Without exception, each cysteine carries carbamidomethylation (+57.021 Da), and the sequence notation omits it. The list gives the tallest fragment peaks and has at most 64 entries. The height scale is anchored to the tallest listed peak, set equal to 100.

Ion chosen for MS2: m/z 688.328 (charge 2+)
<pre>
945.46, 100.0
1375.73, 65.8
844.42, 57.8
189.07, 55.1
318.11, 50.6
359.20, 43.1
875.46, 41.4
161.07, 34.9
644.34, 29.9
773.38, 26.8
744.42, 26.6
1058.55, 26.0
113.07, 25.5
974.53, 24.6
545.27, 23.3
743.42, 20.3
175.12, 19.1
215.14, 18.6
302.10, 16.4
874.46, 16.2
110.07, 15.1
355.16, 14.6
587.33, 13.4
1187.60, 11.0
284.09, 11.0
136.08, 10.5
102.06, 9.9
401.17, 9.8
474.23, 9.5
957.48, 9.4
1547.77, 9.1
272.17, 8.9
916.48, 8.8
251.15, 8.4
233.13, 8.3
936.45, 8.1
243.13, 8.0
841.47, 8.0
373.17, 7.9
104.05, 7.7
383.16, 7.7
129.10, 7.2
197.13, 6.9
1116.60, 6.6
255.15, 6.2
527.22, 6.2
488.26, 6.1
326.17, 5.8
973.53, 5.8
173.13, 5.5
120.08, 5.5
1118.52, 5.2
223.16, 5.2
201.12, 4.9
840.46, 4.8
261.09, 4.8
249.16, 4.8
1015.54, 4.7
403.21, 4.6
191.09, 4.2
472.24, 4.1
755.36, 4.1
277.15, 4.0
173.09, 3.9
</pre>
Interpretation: GMEITAEVADSPR
Chance of being right: 0.99
Not ruled out: none found
Mods: none; Elemental formula: C56H94N16O22S; Theoretical neutral mass: 1374.6449 Da; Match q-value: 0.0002
Fragment ions:
945.46	y9
844.42	y8
189.07	b2
318.11	b3
359.20	y3
161.07	a2
644.34	y6
773.38	y7
1058.55	y10
545.27	y5
175.12	y1
215.14	int IT
1187.60	y11
102.06	Imm-E
474.23	y4
272.17	y2
243.13	int EI
373.17	int VADS
104.05	Imm-M
197.13	int IT-H2O
255.15	y2-NH3
261.09	int ME
173.09	int TA

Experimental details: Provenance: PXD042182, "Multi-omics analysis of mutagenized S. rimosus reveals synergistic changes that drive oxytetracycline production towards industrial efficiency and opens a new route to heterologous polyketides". The material is from Streptomyces rimosus subsp. rimosus. Conditions of this sample: material: cells. The peptides come from proteins digested with trypsin. Data acquired on Q Exactive HF. These are deconvoluted peaks, so an ion of higher charge, the precursor included, can appear at its 1+ m/z.